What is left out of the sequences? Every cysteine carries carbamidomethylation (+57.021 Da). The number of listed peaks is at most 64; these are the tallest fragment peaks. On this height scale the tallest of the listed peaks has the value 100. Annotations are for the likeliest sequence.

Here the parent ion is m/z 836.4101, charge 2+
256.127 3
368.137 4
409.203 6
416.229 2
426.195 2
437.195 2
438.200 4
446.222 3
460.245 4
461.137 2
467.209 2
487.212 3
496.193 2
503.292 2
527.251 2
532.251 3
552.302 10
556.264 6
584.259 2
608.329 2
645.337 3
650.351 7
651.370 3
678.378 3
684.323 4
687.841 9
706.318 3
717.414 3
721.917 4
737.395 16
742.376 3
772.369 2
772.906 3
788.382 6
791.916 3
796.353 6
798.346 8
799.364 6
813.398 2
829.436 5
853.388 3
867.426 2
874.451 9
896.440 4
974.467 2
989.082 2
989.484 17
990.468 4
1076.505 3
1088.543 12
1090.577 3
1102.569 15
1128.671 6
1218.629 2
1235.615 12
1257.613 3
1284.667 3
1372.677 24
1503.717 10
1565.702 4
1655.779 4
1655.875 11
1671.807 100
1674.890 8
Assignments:
y4	503.292
y5 +F	650.351
y6 +S	737.395
y7 +H	874.451
y8 +D	989.484
y9 +V	1088.543
y10 +F	1235.615
y11 +H	1372.677
y12 +M	1503.717
b4	437.195
b5 +F	584.259
b7 +VD	798.346
a4	409.203
p	1671.807
int(AMHF)	487.212
ID: PAMHFVDHSFQVTR - firm, 99%
Mods: none
Molecular formula: C75H110N22O20S
Monoisotopic mass: 1670.7987 Da
Precursor error: +4.1 ppm
Bond coverage: 9 of 13
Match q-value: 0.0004
From protein: Zona pellucida-binding protein 2 (Zpbp2, Q6X786)
Position in protein: 260-273
Neutral mass: 1670.806 Da
Peptide ends: one end was not made by the enzyme
Order not fixed by the main ion series: P1-A2, Q11-R14

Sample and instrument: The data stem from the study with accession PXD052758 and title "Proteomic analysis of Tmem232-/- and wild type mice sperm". The sample was obtained from Mus musculus. Sperm lysed in 8 M urea with protease inhibitors, sonicated, BCA-quantified, trypsin-digested, TMT-labelled; UPLC coupled to timsTOF Pro; MaxQuant search against UniProt mouse. Proteolytic enzyme: trypsin. Data were collected on timsTOF Pro. The peak lists were processed by MaxQuant, which moves fragments of known charge to their 1+ m/z.